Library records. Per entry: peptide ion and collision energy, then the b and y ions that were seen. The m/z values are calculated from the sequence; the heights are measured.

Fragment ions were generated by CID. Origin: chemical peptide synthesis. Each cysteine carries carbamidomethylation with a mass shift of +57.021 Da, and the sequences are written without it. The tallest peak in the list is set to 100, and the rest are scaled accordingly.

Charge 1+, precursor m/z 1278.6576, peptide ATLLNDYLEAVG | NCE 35
628.3301   1 "b6"
766.3618   1 "y7"
791.3934   2 "b7"
904.4775   4 "b8"
1033.5200   9 "b9"
1104.5571   28 "b10"
1203.6256   100 "b11"

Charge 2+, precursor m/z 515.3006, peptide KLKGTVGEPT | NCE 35
217.1183   71 "y2"
242.1863   3 "b2"
370.2813   6 "b3"
403.1823   2 "y4"
407.2451   4 "b8^2+"
427.3027   1 "b4"
455.7715   29 "b9^2+"
502.2508   2 "y5"
528.3504   3 "b5"
627.4188   13 "b6"
660.3199   3 "y7"
684.4403   4 "b7"
788.4149   6 "y8"
813.4828   100 "b8"
901.4989   8 "y9"

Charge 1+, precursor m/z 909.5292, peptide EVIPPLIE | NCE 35
471.2813   2 "y4"
568.3341   100 "y5"
649.3920   7 "b6"
681.4182   13 "y6"
762.4760   35 "b7"
780.4866   1 "y7"

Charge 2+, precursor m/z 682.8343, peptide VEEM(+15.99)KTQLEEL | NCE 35
229.1183   9 "b2"
261.1445   16 "y2"
358.1609   7 "b3"
390.1871   14 "y3"
430.7398   2 "y7^2+"
488.2444   6 "b8^2+"
503.2711   24 "y4"
504.2575   5 "y8^2+"
505.1963   13 "b4"
552.7657   36 "b9^2+"
568.7788   51 "y9^2+"
617.2870   100 "b10^2+"
631.3297   16 "y5"
633.2913   48 "b5"
732.3774   12 "y6"
734.3389   16 "b6"
860.4724   21 "y7"
862.3975   32 "b7"
975.4816   54 "b8"
1007.5078   15 "y8"
1104.5242   71 "b9"
1136.5504   24 "y9"
1233.5668   3 "b10"

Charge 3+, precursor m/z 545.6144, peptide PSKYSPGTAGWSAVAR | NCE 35
175.1190   2 "y1"
185.0921   1 "b2"
238.6288   2 "b4^2+"
246.1561   5 "y2"
313.1870   5 "b3"
330.6712   2 "b6^2+"
345.2245   27 "y3"
359.1819   1 "b7^2+"
373.7008   2 "y7^2+"
409.7058   9 "b8^2+"
416.2616   36 "y4"
445.2243   33 "b9^2+"
459.7432   7 "y9^2+"
473.7351   16 "b10^2+"
476.2504   5 "b4"
488.2540   3 "y10^2+"
503.2936   100 "y5"
536.7803   26 "y11^2+"
563.2824   20 "b5"
566.7747   15 "b11^2+"
580.2964   5 "y12^2+"
610.2908   15 "b12^2+"
645.8093   5 "b13^2+"
660.3351   1 "b6"
661.8280   2 "y13^2+"
689.3729   35 "y6"
695.3435   11 "b14^2+"
717.3566   7 "b7"
725.8755   9 "y14^2+"
730.8621   3 "b15^2+"
746.3944   77 "y7"
769.3915   11 "y15^2+"
817.4315   13 "y8"
818.4043   14 "b8"
889.4414   8 "b9"
918.4792   1 "y9"
946.4629   9 "b10"